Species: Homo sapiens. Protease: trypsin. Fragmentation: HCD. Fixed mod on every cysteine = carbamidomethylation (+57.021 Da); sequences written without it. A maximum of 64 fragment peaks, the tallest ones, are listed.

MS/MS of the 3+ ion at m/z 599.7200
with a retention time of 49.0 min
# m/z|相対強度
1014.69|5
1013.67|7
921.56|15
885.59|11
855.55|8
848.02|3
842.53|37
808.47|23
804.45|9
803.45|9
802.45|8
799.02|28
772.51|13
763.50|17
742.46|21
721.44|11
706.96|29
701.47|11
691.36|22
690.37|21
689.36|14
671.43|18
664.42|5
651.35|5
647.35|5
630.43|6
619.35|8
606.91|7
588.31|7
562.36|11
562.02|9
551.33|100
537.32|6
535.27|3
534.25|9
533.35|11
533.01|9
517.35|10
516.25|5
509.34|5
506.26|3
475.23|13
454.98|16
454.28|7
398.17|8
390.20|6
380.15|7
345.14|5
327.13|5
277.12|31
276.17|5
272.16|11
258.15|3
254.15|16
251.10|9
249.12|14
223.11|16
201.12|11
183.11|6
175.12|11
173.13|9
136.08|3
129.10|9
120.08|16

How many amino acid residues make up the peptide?
17 residues long.

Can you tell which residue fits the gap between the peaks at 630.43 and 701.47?
Here the gap is 71.04, a match for alanine (A) with its residue mass of 71.04.

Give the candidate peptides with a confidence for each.
LSALAEAKKLAAITKLR
Match probability: 0.99
Other contenders: n/a

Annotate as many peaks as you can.
y1 175.12, y4 517.35, y5 630.43, y6 701.47, y7 772.51, y8 885.59, y11 2+ 606.91, y12 2+ 671.43, y13 2+ 706.96, y14 2+ 763.50, y14 3+ 509.34, y15 2+ 799.02, y15 3+ 533.01, y16 2+ 842.53, y16 3+ 562.02, b2 201.12, b3 272.16, b2-H2O 183.11, b3-H2O 254.15, a2 173.13, y15 3+ M+1 533.35, y16 3+ M+1 562.36